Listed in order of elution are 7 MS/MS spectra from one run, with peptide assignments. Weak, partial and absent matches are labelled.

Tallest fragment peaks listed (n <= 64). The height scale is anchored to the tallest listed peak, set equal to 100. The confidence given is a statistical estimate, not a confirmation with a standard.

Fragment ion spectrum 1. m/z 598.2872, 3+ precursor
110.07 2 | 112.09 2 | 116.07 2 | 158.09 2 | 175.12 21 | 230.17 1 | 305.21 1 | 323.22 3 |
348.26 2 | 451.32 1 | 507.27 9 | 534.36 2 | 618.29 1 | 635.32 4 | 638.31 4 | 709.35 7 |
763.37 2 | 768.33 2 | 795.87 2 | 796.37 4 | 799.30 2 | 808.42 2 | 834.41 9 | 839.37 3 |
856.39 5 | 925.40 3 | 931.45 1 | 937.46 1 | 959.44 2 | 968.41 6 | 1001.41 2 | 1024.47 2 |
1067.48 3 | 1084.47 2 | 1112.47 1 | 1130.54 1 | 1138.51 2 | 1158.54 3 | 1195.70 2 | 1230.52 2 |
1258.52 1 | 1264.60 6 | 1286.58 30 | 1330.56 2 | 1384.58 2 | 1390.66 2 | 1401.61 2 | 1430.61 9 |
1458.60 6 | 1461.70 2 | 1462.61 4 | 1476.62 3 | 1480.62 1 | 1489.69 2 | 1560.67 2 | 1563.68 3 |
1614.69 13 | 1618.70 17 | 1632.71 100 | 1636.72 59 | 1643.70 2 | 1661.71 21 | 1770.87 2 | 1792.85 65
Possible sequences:
1) (+304.21)-SDMAVEAGAPYAER with a sodium ion in place of a proton (+21.982 Da) (unlocalised) (probable)
Organism: Rattus norvegicus
Fragment matches: 112.09 Imm-R-NH3; 158.09 y1-NH3; 175.12 y1; 305.21 tag ion; 507.27 b2; 618.29 y5-NH3; 635.32 y5; 638.31 b3; 709.35 b4; 763.37 y7; 808.42 b5; 834.41 y8; 931.45 a6; 959.44 b6; 968.41 y9-NH3; 1067.48 y10-NH3; 1130.54 a9; 1138.51 y11-NH3; 1158.54 b9; 1286.58 y12; 1384.58 y13-NH3; 1401.61 y13; 1461.70 a12; 1489.69 b12; 1792.85 p

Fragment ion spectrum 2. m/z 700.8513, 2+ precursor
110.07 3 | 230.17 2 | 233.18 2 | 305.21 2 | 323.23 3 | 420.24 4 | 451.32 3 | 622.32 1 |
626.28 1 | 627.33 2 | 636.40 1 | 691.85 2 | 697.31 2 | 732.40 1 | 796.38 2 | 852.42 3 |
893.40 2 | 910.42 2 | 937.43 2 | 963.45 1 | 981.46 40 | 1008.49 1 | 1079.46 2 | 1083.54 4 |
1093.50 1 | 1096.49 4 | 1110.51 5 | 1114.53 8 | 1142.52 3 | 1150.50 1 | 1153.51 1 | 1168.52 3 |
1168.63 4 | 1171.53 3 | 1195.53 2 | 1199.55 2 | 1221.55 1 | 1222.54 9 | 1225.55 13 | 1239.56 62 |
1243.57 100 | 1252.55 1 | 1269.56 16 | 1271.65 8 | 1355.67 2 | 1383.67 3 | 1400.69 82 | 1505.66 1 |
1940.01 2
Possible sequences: unknown

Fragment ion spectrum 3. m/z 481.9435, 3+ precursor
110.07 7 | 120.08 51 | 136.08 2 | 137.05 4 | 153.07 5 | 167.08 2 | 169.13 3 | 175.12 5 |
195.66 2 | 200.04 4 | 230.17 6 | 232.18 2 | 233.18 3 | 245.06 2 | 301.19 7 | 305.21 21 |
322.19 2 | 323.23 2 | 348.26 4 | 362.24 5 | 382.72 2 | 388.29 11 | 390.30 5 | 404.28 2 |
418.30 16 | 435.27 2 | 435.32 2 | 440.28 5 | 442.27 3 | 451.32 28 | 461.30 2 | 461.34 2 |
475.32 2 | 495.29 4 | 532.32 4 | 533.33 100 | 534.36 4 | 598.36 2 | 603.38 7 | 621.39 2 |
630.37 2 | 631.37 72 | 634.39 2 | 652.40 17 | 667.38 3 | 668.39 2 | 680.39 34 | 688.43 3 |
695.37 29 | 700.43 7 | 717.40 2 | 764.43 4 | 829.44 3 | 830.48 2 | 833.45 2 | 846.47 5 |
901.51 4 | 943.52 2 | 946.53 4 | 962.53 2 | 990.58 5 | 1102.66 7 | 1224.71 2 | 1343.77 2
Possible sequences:
1) (+304.21)-LDFPS(-18.01)M(+15.99)K(+304.21) (probable)
Molecular formula: C54[13C]14H108N10[15N]4O17S
Theoretical neutral mass: 1442.8089 Da
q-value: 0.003
Organism: Rattus norvegicus
Fragment matches: 120.08 Imm-F; 167.08 int. PS(-18.01); 305.21 tag ion; 382.72 y4 2+; 390.30 a1; 418.30 b1; 451.32 y1; 533.33 b2; 534.36 y2-CH4SO; 598.36 y2; 603.38 y3-CH4SO; 652.40 a3; 667.38 y3; 680.39 b3; 700.43 y4-CH4SO; 764.43 y4; 846.47 b5; 962.53 y6-CH4SO

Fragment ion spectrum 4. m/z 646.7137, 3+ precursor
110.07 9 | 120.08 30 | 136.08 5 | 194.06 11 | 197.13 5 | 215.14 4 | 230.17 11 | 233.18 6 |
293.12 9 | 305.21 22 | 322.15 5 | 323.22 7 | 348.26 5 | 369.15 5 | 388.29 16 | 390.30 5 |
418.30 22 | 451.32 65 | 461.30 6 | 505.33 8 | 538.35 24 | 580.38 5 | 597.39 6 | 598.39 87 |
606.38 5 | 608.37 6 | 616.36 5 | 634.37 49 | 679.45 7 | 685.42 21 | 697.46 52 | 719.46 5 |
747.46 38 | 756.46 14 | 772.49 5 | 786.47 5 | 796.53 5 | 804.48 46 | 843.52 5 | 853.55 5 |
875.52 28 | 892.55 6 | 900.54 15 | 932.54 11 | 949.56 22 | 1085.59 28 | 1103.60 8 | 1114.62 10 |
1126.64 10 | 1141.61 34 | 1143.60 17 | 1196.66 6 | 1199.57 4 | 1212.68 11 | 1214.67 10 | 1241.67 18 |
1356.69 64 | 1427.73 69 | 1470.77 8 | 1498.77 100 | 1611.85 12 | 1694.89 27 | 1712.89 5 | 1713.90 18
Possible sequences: none found

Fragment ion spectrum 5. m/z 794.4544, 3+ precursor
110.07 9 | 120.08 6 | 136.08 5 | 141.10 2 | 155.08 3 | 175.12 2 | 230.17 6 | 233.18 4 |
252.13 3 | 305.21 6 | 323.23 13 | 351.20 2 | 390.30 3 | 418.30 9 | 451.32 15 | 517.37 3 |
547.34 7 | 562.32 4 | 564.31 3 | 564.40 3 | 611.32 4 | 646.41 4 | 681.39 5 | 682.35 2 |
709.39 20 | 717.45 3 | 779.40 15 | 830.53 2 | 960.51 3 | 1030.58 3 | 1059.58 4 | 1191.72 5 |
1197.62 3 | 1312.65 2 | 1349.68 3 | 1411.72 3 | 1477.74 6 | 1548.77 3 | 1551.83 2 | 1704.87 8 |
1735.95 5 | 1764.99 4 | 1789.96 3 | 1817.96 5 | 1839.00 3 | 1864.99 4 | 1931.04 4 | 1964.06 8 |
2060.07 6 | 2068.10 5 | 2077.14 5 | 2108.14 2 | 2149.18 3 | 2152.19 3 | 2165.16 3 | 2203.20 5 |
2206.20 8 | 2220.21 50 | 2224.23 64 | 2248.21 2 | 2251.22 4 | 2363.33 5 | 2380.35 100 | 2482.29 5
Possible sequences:
1) (+304.21)-LVEALC(+57.02)AEHQINLIK(+304.21), carrying a sodium ion in place of a proton (+21.982 Da) at an undetermined site (probable)
Fragment matches: 110.07 Imm-H; 305.21 tag ion; 390.30 a1; 418.30 b1; 451.32 y1; 517.37 b2; 564.40 y2; 646.41 b3; 717.45 b4; 830.53 b5; 1349.68 b9; 1477.74 b10; 1551.83 y10; 1704.87 b12; 1735.95 y12; 1789.96 a13; 1817.96 b13; 1864.99 y13; 1931.04 b14; 1964.06 y14

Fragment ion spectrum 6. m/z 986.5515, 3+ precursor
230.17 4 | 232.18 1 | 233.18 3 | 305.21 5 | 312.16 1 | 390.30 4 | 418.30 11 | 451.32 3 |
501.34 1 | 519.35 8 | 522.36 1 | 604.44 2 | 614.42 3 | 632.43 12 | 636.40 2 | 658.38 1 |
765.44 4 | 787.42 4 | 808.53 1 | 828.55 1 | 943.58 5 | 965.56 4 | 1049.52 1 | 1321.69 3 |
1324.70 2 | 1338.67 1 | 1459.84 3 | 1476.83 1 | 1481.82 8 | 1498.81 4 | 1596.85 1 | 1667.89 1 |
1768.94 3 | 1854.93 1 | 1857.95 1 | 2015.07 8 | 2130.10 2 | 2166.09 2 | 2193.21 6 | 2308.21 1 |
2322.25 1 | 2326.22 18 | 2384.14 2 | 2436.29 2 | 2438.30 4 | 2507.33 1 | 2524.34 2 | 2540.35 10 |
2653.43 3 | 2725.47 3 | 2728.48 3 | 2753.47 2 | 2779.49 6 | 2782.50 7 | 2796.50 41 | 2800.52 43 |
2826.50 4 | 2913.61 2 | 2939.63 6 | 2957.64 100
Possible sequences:
1) (+304.21)-ITLPVDFVTADK(+304.21)FDENAK(+304.21) + a sodium ion in place of a proton (+21.982 Da) (site open) (probable)
Organism: Rattus norvegicus
Fragment matches: 305.21 tag ion; 312.16 int. PVD; 390.30 a1; 418.30 b1; 451.32 y1; 501.34 b2-H2O; 519.35 b2; 522.36 y2; 604.44 a3; 614.42 b3-H2O; 632.43 b3; 636.40 y3; 765.44 y4; 828.55 b5; 943.58 b6; 1459.84 y7; 1498.81 b11; 1596.85 y8; 1667.89 y9; 1768.94 y10; 2015.07 y12; 2130.10 y13; 2193.21 b14; 2308.21 y15-H2O; 2322.25 b15; 2326.22 y15; 2436.29 b16; 2507.33 b17; 2540.35 y17; 2957.64 p

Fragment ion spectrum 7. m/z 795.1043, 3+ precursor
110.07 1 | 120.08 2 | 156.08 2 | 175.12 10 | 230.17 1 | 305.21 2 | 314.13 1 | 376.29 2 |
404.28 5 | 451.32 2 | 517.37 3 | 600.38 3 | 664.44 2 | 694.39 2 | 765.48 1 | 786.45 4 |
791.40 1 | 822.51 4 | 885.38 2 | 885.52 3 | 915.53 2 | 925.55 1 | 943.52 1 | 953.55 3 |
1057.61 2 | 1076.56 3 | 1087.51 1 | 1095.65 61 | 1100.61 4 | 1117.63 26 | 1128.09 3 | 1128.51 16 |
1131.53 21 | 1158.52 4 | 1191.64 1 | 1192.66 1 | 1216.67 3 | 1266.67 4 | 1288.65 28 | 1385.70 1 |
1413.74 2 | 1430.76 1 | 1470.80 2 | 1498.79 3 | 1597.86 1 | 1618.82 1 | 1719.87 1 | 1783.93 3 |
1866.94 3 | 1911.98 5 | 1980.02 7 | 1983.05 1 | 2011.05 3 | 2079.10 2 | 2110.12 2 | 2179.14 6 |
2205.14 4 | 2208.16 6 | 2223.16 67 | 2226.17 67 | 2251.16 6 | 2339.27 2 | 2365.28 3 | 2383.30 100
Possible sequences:
1) (+304.21)-VIFTGMPTDPLVGEQVVVR + a sodium ion in place of a proton (+21.982 Da) (site open) (probable)
Fragment matches: 120.08 Imm-F; 175.12 y1; 305.21 tag ion; 376.29 a1; 404.28 b1; 517.37 b2; 600.38 y5; 664.44 b3; 765.48 b4; 786.45 y7; 822.51 b5; 885.52 y8; 925.55 a6; 953.55 b6; 1095.65 y10; 1288.65 b9; 1385.70 b10; 1413.74 y13-NH3; 1430.76 y13; 1470.80 a11; 1498.79 b11; 1597.86 b12; 1618.82 y15; 1719.87 y16; 1783.93 b14; 1866.94 y17; 1911.98 b15; 1980.02 y18; 1983.05 a16; 2011.05 b16; 2110.12 b17; 2383.30 p

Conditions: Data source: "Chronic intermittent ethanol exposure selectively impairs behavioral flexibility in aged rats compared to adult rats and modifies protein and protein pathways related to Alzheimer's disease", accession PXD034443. Species: Rattus norvegicus. Sample conditions: material: hippocampus; time: aged (70 weeks old at start); tmt mix: ethanol gavage and water gavage rats; fraction: 10. Proteins were digested with trypsin. Tandem mass spectra were obtained on Q Exactive HF.